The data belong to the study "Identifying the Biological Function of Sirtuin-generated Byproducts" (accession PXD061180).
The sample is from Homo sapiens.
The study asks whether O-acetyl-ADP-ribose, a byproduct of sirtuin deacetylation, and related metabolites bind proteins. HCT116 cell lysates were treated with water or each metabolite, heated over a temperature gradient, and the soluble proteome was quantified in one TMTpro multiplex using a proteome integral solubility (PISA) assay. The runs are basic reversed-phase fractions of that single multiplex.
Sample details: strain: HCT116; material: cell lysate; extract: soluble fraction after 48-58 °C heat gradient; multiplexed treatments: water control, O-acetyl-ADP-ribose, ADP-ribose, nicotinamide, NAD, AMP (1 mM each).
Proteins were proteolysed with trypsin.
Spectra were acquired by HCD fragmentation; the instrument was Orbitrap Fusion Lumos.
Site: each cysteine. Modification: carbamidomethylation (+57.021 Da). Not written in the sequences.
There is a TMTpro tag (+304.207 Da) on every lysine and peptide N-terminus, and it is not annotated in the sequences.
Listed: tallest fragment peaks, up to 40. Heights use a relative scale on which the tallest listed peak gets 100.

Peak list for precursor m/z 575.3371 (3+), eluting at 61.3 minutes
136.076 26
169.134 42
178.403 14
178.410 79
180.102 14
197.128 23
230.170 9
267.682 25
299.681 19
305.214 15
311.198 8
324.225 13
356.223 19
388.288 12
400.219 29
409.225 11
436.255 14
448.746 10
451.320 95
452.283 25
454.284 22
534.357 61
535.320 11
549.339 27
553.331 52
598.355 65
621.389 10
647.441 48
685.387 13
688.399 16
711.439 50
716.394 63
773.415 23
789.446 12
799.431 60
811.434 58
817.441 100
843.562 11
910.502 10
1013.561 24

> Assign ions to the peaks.
451.320 = y1 +K, 598.355 = y2 +M(ox), 299.681 = y2²⁺, 711.439 = y3 +L, 356.223 = y3²⁺, 454.284 = y5²⁺ +PV, 452.283 = b1 +F, 553.331 = b2 +T, 716.394 = b3 +Y, 817.441 = b4 +T, 1013.561 = b6 +PV, 534.357 = y2-CH4SO, 267.682 = y2-CH4SO²⁺, 647.441 = y3-CH4SO, 324.225 = y3-CH4SO²⁺, 843.562 = y5-CH4SO, 535.320 = b2-H2O, 799.431 = b4-H2O, 688.399 = a3, 789.446 = a4, 169.134 = int. PV-CO, 197.128 = int. PV, 136.076 = imm Y, 305.214 = whole tag

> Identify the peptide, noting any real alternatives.
#1 FTYTPVLM(ox)K, 99%

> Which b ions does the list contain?
b1, b2, b3, b4 and b6.

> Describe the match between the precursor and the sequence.
+1.1 ppm, based on a calculated m/z of 575.3365.